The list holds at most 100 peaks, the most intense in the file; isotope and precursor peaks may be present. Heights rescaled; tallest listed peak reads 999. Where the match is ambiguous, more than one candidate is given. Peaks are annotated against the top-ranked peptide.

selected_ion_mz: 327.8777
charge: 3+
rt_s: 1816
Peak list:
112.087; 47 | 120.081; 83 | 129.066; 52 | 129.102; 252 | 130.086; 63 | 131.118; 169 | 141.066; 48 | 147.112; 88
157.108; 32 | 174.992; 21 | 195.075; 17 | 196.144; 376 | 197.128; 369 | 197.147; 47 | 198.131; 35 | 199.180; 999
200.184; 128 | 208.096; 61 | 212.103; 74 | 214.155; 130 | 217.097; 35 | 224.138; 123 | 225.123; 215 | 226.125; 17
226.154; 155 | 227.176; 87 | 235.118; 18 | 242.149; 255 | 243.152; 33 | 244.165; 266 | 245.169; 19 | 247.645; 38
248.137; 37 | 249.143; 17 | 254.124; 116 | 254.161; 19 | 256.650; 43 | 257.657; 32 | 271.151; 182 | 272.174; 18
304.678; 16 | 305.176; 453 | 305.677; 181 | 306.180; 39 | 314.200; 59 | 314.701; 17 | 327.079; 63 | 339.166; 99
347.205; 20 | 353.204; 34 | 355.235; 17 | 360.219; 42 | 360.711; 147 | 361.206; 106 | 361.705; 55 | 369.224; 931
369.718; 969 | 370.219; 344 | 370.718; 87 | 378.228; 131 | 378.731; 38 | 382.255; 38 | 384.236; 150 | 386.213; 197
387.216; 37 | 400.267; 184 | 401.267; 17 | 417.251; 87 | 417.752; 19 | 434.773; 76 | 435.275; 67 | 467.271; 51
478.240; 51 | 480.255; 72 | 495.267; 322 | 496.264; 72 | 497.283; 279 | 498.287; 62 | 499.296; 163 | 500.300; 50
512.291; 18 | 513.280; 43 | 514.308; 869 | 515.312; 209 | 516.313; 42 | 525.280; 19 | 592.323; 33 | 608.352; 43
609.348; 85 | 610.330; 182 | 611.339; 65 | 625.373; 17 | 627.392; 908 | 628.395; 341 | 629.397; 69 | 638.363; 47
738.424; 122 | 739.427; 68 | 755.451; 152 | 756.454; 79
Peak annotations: a2 199.180; y6-NH3++ 369.718; y5 627.392; y4 514.308; y6-NH3++ iso1 370.219; y5 iso1 628.395; y4-NH3 497.283; y2 244.165; internal IQ 242.149; y1-H2O 129.102; y4 iso1 515.312; y3 400.267; internal NR 271.151; y2-H2O 226.154; y6 755.451; internal LNR 384.236; y6++ 378.228; internal IQ-CO 214.155; a2 iso1 200.184; y6-NH3 738.424; y1 147.112; y6-NH3++ iso2 370.718; b2 227.176; y6 iso1 756.454; y7++ 434.773; y5 iso2 629.397; y6-NH3 iso1 739.427; y7++ iso1 435.275; y1-NH3 130.086; y4-NH3 iso1 498.287; y5++ 314.200; Imm-R-NH3 112.087; y4 iso2 516.313; y6++ iso1 378.731; y3-H2O 382.255; internal IQ iso1 243.152; y4++ 257.657; y2 iso1 245.169; internal RP 254.161; internal QLNR 512.291; y3 iso1 401.267; y5++ iso1 314.701; b3 355.235; y4-NH3++ 249.143
Putative peptide: LIQLNRPK (0.99)
Modifications: none | Chemical formula: C44H80N14O11 | Calculated mass: 980.6131 Da | Mass error: -1.9 ppm | Protein: Enoyl-CoA hydratase, mitochondrial (ECHS1, P30084) | Position in protein: 49-56 | Organism: Homo sapiens

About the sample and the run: Material from Homo sapiens was analysed. Fragmentation | HCD.